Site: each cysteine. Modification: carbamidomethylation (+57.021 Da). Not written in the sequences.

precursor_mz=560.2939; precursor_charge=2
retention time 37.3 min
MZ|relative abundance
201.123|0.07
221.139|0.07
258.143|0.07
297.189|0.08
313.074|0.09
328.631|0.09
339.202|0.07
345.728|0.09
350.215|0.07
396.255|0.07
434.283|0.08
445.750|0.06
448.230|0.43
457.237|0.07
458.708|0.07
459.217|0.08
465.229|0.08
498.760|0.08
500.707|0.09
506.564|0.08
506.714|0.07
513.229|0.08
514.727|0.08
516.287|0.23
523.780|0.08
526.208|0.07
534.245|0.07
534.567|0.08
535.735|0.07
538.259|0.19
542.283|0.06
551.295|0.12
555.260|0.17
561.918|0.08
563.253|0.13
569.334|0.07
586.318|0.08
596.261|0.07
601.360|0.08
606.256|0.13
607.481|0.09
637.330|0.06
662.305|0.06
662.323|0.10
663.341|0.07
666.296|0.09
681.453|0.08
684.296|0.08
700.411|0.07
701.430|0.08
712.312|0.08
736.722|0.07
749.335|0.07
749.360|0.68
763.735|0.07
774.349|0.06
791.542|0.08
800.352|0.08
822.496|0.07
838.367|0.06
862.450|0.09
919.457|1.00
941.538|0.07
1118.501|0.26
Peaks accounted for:
448.230,y3 +WSR
563.253,y4 +D
662.323,y5 +V
749.360,y6 +S
862.450,y7 +I
919.457,y8 +G
201.123,b2 +SL
258.143,b3 +G
551.295,precursor-H2O(2+)
Suggested sequence: SLGISVDWSR 0.99
Mods: none; Monoisotopic mass: 1118.5720 Da; Precursor mass error: +1.1 ppm; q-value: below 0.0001; Protein: Leucine--tRNA ligase (leuS, B8GW27); Protein positions: 114-123; Species: Caulobacter vibrioides; Order not shown by the fragments: S1-L2, W8-R10

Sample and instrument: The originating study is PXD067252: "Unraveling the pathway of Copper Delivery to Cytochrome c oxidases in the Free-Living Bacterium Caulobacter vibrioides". The sample was sourced from Caulobacter vibrioides NA1000. Sample conditions: strain: NA1000; material: whole cells. Cleavage enzyme: trypsin. Instrument of acquisition: timsTOF Pro.